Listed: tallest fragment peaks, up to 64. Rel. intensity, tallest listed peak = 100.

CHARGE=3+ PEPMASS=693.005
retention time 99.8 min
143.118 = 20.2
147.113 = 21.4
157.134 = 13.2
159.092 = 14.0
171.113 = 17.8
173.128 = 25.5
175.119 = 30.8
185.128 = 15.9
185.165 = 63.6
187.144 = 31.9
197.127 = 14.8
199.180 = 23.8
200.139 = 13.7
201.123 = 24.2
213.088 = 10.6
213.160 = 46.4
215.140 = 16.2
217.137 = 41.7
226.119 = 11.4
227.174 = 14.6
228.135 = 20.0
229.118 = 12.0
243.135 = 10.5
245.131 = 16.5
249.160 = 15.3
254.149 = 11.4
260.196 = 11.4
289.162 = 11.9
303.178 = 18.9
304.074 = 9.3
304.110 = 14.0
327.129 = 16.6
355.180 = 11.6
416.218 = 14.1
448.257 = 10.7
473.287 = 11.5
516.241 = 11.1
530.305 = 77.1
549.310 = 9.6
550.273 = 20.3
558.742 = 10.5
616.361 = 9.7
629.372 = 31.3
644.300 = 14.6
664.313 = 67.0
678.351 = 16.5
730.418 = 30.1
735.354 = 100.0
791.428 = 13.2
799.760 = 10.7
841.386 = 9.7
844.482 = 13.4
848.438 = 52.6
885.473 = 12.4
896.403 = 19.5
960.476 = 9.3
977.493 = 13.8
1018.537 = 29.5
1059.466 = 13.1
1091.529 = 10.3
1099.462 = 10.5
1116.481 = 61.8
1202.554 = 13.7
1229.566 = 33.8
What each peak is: 175.119 y(1)+ +R, 289.162 y(2)+ +N, 550.273 y(4)+ +FN, 664.313 y(5)+ +N, 735.354 y(6)+ +A, 848.438 y(7)+ +L, 1018.537 y(9)+ +GL, 896.403 b(8)+, 1059.466 b(9)+ +Y, 1116.481 b(10)+ +G, 558.742 b(10)++, 1229.566 b(11)+ +L, 1099.462 b(10)-NH3+, 159.092 imm(W)
Ranking:
1. ASVNSHNWYGLLANFNNR (98%)
Mods: none
Theoretical neutral mass: 2075.9926 Da
Backbone bonds with an ion: 9 of 17

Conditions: Origin (species): Maribacter sp. MAR_2009_72. Experimental condition: strain: MAR_2009_72 (DSM 29384); material: cells; medium: HaHa_100V with 0.3 g/L casamino acids; treatment: galactose; dose: 2 g/L; time: harvest at OD600 0.25. The digestion used trypsin. Fragmentation: HCD; instrument: Q Exactive HF.